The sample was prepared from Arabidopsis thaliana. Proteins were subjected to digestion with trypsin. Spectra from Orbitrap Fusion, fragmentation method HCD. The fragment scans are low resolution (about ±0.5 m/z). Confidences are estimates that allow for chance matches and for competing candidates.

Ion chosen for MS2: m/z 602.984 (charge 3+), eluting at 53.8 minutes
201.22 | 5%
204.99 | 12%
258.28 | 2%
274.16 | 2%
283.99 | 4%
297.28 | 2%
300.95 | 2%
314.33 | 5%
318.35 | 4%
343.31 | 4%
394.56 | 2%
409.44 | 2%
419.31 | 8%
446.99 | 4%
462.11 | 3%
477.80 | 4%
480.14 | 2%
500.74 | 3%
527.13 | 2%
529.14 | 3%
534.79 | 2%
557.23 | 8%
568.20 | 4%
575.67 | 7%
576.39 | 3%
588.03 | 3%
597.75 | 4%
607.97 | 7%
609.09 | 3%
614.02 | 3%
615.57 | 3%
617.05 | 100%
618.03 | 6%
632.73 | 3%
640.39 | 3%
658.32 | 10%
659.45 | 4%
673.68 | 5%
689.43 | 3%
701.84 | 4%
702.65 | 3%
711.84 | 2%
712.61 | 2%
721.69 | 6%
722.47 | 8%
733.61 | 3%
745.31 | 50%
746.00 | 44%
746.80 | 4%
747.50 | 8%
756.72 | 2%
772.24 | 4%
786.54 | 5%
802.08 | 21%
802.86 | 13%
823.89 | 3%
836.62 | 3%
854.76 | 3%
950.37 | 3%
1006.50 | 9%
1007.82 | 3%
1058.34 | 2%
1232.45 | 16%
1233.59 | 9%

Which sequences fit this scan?
GFISGLPEGYKTPVGER - firm

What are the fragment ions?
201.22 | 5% ?
204.99 | 12% b2
258.28 | 2% ?
274.16 | 2% ?
283.99 | 4% ?
297.28 | 2% ?
300.95 | 2% ?
314.33 | 5% ?
318.35 | 4% b3
343.31 | 4% ?
394.56 | 2% ?
409.44 | 2% ?
419.31 | 8% ?
446.99 | 4% ?
462.11 | 3% b5
477.80 | 4% ?
480.14 | 2% ?
500.74 | 3% ?
527.13 | 2% ?
529.14 | 3% ?
534.79 | 2% ?
557.23 | 8% ?
568.20 | 4% ?
575.67 | 7% ?
576.39 | 3% ?
588.03 | 3% ?
597.75 | 4% ?
607.97 | 7% ?
609.09 | 3% ?
614.02 | 3% ?
615.57 | 3% ?
617.05 | 100% y11 2+
618.03 | 6% ?
632.73 | 3% ?
640.39 | 3% y6-H2O
658.32 | 10% y6
659.45 | 4% y6 13C
673.68 | 5% ?
689.43 | 3% ?
701.84 | 4% y13 2+
702.65 | 3% ?
711.84 | 2% ?
712.61 | 2% ?
721.69 | 6% ?
722.47 | 8% ?
733.61 | 3% ?
745.31 | 50% y14 2+
746.00 | 44% ?
746.80 | 4% ?
747.50 | 8% ?
756.72 | 2% ?
772.24 | 4% ?
786.54 | 5% y7
802.08 | 21% y15 2+
802.86 | 13% ?
823.89 | 3% ?
836.62 | 3% ?
854.76 | 3% ?
950.37 | 3% ?
1006.50 | 9% y9
1007.82 | 3% ?
1058.34 | 2% ?
1232.45 | 16% y11
1233.59 | 9% y11 13C

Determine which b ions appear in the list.
b2, b3 and b5.

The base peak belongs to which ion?
Peak m/z 617.05 -> y11 2+: the last 11 residues (PEGYKTPVGER), charge 2+.

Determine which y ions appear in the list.
y6, y7, y9, y11, y13, y14 and y15.

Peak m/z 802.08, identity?
m/z 802.08 is identified as y15 2+, representing the last 15 residues (ISGLPEGYKTPVGER), charge 2+.